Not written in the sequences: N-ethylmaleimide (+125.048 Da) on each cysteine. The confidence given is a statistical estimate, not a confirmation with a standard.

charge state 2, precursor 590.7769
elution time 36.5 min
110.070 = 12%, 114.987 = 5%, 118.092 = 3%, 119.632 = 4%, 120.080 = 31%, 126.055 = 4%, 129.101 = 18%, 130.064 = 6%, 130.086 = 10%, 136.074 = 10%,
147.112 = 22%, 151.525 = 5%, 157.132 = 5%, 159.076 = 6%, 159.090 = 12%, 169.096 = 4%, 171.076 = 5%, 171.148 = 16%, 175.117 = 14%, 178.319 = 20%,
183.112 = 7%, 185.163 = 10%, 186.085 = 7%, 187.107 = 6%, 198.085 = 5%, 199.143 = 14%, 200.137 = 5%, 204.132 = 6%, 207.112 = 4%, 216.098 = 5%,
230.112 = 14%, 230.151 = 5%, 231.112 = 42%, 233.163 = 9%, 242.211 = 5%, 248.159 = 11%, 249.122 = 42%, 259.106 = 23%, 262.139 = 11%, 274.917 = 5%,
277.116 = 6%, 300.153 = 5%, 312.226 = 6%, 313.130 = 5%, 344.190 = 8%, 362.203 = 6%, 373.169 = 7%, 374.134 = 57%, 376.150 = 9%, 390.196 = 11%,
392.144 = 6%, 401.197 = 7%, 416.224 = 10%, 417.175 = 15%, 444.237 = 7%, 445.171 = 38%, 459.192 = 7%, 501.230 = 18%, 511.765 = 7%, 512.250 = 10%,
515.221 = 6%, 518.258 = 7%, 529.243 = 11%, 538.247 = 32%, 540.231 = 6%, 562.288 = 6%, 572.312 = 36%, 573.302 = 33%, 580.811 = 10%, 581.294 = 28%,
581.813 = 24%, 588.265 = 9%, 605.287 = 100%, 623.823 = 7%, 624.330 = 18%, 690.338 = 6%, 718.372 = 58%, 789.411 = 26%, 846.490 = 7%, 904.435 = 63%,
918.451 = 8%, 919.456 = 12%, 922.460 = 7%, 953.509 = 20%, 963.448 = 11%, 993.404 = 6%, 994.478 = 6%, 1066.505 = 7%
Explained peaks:
y1	147.11
y2	262.14
y3	390.20
y4	518.26
y5	605.29
y6	718.37
y7	789.41
y8	904.44
b2	277.12
b3	392.14
y1-H2O	129.10
y1-NH3	130.09
y3-NH3	373.17
y4-NH3	501.23
y5-NH3	588.27
b2-H2O	259.11
b3-H2O	374.13
b4-H2O	445.17
a2	249.12
internal-SQ-H2O	198.09
internal-SQ	216.10
internal-DAL	300.15
immonium F	120.08
Ranked matches:
#1 EFDALSQQDK, probability 99%
Calculated mass: 1179.5408 Da
Precursor neutral mass: 1179.539 Da

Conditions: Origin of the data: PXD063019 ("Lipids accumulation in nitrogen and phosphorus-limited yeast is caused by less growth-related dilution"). Organisms in this study: Yarrowia lipolytica and Rhodotorula toruloides. Experimental condition: strain: IFO0880; material: cells; method: label-free data-dependent acquisition, Orbitrap Fusion Lumos. Proteins were subjected to digestion with trypsin. Which fragmentation method? HCD.